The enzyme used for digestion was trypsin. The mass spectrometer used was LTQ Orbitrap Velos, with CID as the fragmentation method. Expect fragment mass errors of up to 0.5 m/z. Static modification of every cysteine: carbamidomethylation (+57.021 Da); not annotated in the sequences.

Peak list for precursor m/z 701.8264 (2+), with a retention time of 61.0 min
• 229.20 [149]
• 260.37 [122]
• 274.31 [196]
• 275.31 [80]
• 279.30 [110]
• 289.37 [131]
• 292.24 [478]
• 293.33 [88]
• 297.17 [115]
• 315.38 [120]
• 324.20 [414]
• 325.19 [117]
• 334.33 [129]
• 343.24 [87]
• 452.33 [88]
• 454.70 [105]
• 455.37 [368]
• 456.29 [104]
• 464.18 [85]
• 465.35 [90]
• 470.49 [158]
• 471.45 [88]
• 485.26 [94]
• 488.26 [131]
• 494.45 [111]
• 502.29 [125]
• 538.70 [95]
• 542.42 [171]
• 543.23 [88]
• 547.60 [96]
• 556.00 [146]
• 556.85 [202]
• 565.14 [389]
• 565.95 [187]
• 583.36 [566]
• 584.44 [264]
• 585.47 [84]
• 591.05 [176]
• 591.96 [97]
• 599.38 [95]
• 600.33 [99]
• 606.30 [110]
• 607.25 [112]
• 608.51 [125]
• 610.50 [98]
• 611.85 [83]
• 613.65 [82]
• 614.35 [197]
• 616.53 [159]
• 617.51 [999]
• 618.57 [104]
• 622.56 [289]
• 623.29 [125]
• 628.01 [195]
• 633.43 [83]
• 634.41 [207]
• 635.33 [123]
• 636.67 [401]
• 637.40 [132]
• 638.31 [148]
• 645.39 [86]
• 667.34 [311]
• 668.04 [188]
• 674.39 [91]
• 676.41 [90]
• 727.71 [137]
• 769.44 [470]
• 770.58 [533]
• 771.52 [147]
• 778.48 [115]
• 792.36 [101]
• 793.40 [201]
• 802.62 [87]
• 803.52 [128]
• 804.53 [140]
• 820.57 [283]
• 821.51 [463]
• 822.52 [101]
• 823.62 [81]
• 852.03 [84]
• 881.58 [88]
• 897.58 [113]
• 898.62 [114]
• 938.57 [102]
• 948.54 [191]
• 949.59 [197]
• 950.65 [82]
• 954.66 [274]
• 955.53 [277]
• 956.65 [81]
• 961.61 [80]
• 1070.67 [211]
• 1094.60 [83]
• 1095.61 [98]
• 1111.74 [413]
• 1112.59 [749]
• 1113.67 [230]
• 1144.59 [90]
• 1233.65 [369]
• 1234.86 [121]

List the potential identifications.
AVYDGQWKYCL [high]

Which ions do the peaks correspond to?
274.31 (y2-H2O), 292.24 (y2), 334.33 (b3), 455.37 (y3), 456.29 (y3 13C), 488.26 (b5-H2O), 583.36 (y4), 584.44 (y4 13C), 634.41 (b6), 636.67 (b10 2+), 769.44 (y5), 803.52 (b7-NH3), 820.57 (b7), 897.58 (y6), 948.54 (b8), 954.66 (y7), 1094.60 (b9-NH3), 1111.74 (b9)

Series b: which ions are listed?
b3, b6, b7, b8, b9 and b10.

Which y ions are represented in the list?
y2, y3, y4, y5, y6 and y7.

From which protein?
Epididymal sperm-binding protein 1 (ELSPBP1, Q7YR83), residues 57 to 67.